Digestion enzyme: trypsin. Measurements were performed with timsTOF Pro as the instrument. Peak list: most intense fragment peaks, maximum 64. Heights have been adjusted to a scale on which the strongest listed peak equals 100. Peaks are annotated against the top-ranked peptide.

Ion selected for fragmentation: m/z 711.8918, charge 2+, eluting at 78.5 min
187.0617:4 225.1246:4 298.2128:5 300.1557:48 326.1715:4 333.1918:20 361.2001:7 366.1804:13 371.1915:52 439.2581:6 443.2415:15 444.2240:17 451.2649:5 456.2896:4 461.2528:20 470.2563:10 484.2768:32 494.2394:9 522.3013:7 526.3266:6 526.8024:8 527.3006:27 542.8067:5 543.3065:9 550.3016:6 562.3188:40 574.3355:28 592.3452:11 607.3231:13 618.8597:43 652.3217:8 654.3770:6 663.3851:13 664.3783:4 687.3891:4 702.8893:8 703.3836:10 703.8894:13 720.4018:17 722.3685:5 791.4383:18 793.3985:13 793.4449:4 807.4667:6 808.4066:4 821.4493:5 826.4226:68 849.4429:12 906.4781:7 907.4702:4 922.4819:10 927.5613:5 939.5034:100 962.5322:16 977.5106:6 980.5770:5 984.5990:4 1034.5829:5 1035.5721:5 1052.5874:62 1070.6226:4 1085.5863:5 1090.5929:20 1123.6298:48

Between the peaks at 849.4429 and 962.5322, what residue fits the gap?
It works out to 113.0893, which fits leucine or isoleucine (L/I) (residue mass 113.0841).

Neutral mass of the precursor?
Applying (m/z − 1.00728) × 2 yields 1421.769 Da.

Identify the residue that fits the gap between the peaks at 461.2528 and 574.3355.
Peak-to-peak difference 113.0827; matches leucine or isoleucine (L/I), residue mass 113.0841.

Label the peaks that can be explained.
333.1918 y(2)+; 461.2528 y(3)+; 574.3355 y(4)+; 826.4226 y(6)+; 939.5034 y(7)+; 470.2563 y(7)++; 1052.5874 y(8)+; 526.8024 y(8)++; 1123.6298 y(9)+; 562.3188 y(9)++; 618.8597 y(10)++; 654.3770 y(11)++; 300.1557 b(3)+; 371.1915 b(4)+; 484.2768 b(5)+; 849.4429 b(8)+; 962.5322 b(9)+; 1090.5929 b(10)+; 443.2415 y(3)-H2O+; 444.2240 y(3)-NH3+; 808.4066 y(6)-H2O+; 922.4819 y(7)-NH3+; 1034.5829 y(8)-H2O+; 1035.5721 y(8)-NH3+; 821.4493 a(8)+; 702.8893 parent-H2O++; 703.3836 parent-NH3++; 298.2128 internal LAL; 366.1804 internal IDH; 494.2394 internal DHLQ; 703.8894 parent-NH3++ isotope

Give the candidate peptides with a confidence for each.
DALALIDHLQWK - confident, 99%

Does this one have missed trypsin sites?
No site was missed.